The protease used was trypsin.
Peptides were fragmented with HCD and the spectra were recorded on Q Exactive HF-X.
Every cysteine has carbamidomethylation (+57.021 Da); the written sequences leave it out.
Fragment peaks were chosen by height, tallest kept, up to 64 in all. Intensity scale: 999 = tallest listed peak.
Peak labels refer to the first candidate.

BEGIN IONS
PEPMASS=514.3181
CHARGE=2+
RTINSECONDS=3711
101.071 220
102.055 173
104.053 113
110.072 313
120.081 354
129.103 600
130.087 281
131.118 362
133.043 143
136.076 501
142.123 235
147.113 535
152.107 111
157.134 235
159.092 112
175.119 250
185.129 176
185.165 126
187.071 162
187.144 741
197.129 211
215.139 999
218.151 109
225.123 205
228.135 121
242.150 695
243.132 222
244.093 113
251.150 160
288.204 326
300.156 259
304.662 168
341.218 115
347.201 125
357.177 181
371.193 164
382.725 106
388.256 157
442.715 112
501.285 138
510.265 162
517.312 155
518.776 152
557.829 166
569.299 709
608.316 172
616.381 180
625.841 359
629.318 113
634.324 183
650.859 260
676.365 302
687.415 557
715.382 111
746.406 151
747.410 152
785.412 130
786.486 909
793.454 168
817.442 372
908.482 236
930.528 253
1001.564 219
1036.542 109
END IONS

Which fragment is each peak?
175.119: y1+, 288.204: y2+, 517.312: y4+, 616.381: y5+, 687.415: y6+, 786.486: y7+, 242.150: b2+, 341.218: b3+, 225.123: b2-NH3+, 101.071: imm Q

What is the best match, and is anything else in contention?
LQVAVQTLR
ID confidence: firm
Probable co-eluting peptide: LEGELALADKDVAAK [z=3] - 147.113: y1+, 218.151: y2+, 243.132: b2+, 300.156: b3+, 388.256: y4+, 746.406: y7+, 817.442: y8+, 930.528: y9+, 1001.564: y10+